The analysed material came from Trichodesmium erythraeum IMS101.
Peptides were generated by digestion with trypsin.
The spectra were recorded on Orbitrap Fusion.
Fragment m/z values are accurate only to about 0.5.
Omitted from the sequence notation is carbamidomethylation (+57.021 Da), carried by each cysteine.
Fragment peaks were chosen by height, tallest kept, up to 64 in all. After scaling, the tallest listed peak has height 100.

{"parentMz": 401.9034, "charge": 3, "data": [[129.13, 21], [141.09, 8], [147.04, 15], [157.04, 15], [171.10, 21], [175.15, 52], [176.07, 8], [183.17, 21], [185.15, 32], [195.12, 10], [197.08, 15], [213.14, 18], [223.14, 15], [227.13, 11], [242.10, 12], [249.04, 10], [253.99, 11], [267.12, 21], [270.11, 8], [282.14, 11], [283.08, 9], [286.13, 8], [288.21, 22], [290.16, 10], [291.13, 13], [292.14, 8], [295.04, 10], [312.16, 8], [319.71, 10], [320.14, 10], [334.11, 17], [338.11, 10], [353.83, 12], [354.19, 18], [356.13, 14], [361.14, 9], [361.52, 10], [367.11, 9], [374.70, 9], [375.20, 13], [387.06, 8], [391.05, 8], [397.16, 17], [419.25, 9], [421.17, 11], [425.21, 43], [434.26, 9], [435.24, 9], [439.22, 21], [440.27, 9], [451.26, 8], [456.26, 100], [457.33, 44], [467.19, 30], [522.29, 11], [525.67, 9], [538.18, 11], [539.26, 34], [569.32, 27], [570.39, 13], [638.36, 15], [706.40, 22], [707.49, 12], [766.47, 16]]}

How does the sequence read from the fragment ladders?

The precursor at m/z 401.9034 with charge 3+ has a neutral mass of 1202.688 Da.

y fragments, read from the C-terminus, starting with one water and one proton (19.018):
y1 175.15: +156.13 = R
y2 288.21: +113.06 = L/I
y3 425.21: +137.00 = H
y4 539.26: +114.05 = N
y5 638.36: +99.10 = V
y6 766.47: +128.11 = K/Q
Remainder from the last y ion to MH+: 437.23 = a gap that this step does not resolve

These singly charged ions give only part of the sequence: {437.23}(K/Q)VNHLR. Each L may be isoleucine.

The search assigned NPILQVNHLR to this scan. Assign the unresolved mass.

NPIL accounts for the 437.23 gap (calc. 437.264).
Its calculated mass is 1202.688 Da, and the precursor gives 1202.688.

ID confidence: near certain
Matched peaks: y(1) at 175.15 | b(2)-NH3 at 195.12 | y(2) at 288.21 | y(5)²⁺ at 319.71 | y(3) at 425.21 | y(4)-NH3 at 522.29 | y(4) at 539.26 | y(5) at 638.36 | y(6) at 766.47